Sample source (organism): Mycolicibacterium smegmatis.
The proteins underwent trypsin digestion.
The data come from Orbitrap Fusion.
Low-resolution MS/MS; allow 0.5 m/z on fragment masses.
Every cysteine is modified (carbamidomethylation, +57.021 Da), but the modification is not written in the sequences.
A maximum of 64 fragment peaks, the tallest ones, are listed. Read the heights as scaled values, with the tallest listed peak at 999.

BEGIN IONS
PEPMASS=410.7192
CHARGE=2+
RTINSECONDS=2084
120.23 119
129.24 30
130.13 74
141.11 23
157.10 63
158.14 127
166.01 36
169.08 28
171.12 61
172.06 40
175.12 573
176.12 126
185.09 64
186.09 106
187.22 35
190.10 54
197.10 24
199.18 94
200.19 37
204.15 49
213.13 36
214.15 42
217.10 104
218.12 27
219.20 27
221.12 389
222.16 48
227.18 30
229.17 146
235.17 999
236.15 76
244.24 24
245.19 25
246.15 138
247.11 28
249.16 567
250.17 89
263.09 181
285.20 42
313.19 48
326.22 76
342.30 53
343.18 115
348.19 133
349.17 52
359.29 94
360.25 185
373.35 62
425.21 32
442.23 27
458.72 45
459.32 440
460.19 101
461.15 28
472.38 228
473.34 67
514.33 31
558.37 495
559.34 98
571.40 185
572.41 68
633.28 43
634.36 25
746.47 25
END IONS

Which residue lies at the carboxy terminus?
Arginine, written R.

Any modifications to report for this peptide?
Modifications to report: none.

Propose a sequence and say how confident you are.
1. DFVVNAR (near certain, 99%)

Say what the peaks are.
y1+ (175.12); y2+ (246.15); y3+ (360.25); y4+ (459.32); y5+ (558.37); b2+ (263.09); y1-H2O+ (157.10); y1-NH3+ (158.14); y2-NH3+ (229.17); y3-H2O+ (342.30); y3-NH3+ (343.18); y4-NH3+ (442.23); b2-H2O+ (245.19); a2+ (235.17); imm(F) (120.23); y4+ M+1 (460.19); y5+ M+1 (559.34)